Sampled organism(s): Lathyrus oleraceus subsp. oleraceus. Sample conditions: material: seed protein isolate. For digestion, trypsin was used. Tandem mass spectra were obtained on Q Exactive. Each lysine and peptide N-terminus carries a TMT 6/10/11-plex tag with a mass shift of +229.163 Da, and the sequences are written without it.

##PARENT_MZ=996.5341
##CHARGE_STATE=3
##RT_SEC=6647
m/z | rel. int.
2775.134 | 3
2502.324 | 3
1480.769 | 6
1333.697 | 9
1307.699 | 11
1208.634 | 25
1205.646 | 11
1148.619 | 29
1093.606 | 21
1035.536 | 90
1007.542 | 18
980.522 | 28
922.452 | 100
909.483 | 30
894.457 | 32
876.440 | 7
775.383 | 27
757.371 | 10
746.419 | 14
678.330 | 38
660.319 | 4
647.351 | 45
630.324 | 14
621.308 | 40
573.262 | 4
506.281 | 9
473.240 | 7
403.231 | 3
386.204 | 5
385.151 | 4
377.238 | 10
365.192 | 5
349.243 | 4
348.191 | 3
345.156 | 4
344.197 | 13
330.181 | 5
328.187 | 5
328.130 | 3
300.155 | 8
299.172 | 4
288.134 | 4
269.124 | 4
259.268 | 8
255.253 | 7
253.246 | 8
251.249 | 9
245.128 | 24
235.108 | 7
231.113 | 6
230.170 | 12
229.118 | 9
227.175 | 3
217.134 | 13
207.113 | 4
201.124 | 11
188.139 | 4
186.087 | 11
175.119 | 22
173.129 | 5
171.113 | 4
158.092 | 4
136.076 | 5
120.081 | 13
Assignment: FEDGPFLLGQFSLVDIAYVPFVER
Confidence in the match: confident, 99%
Not ruled out: none found
PTMs: only the fixed ones; Formula: C141[13C]4H212N29[15N]O38; Calculated monoisotopic mass: 2986.5683 Da; Precursor error: +4.1 ppm; Backbone bonds with an ion: 20 of 23; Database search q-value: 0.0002; Protein's organism: Pisum sativum; Measured neutral mass: 2986.580 Da; Stretches of unproven order: S12-L13, P20-F21, V22-E23
Identified fragments:
* 175.119 = y1+ +R
* 403.231 = y3+ +VE
* 647.351 = y5+ +PF
* 746.419 = y6+ +V
* 909.483 = y7+ +Y
* 980.522 = y8+ +A
* 1093.606 = y9+ +I
* 1208.634 = y10+ +D
* 1307.699 = y11+ +V
* 377.238 = b1+ +F
* 506.281 = b2+ +E
* 621.308 = b3+ +D
* 678.330 = b4+ +G
* 775.383 = b5+ +P
* 922.452 = b6+ +F
* 1035.536 = b7+ +L
* 1148.619 = b8+ +L
* 1205.646 = b9+ +G
* 1333.697 = b10+ +Q
* 1480.769 = b11+ +F
* 158.092 = y1-NH3+
* 386.204 = y3-NH3+
* 630.324 = y5-NH3+
* 660.319 = b4-H2O+
* 757.371 = b5-H2O+
* 349.243 = a1+
* 894.457 = a6+
* 1007.542 = a7+
* 171.113 = internal LG
* 173.129 = internal SL-CO
* 186.087 = internal GQ
* 201.124 = internal SL
* 207.113 = internal FS-CO
* 217.134 = internal PF-CO
* 227.175 = internal LL
* 229.118 = internal DI
* 235.108 = internal FS
* 245.128 = internal PF
* 299.172 = internal LGQ
* 300.155 = internal DIA
* 328.187 = internal LVD
* 330.181 = internal FSL-H2O
* 344.197 = internal VPF
* 348.191 = internal FSL
* 473.240 = internal PFVE
* 120.081 = imm F
* 136.076 = imm Y
* 230.170 = tag ion